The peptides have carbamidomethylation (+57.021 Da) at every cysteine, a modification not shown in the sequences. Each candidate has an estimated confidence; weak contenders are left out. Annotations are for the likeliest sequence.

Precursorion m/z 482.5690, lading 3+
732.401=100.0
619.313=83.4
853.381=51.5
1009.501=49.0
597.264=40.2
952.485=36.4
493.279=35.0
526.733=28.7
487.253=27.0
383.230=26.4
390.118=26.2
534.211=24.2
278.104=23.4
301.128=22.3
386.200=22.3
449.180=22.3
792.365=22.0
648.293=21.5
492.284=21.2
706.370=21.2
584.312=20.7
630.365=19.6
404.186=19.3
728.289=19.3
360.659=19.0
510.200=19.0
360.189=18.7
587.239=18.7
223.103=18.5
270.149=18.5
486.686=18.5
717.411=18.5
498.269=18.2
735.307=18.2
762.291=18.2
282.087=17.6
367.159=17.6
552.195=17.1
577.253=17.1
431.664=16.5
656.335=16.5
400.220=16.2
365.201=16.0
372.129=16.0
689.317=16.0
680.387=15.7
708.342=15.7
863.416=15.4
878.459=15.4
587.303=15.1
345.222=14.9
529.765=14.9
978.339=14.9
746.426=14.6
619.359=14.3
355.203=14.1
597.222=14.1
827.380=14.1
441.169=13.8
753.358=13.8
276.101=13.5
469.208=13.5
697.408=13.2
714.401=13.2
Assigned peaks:
mz,ion
355.203,y3
619.313,y5
732.401,y6
952.485,y8
1009.501,y9
827.380,b8
714.401,y6-H2O
Ranking:
* VSSYGGYLTYHAK, probability 90%
Precursor mass error: -9.3 ppm
Bonds covered: 5 of 12
From protein: Laminin subunit alpha-3 (Lama3, Q61789)
Protein positions: 1526-1538
Organism: Mus musculus
Residues the ladder does not order: V1-Y4, G6-Y7, T9-Y10, H11-K13

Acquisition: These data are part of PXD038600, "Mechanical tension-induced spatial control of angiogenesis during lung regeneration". Source organism: Mus musculus. Experimental condition: strain: C57BL/6; material: lung; extract: extracellular matrix. The digesting enzyme was trypsin. Acquisition was done on Q Exactive HF.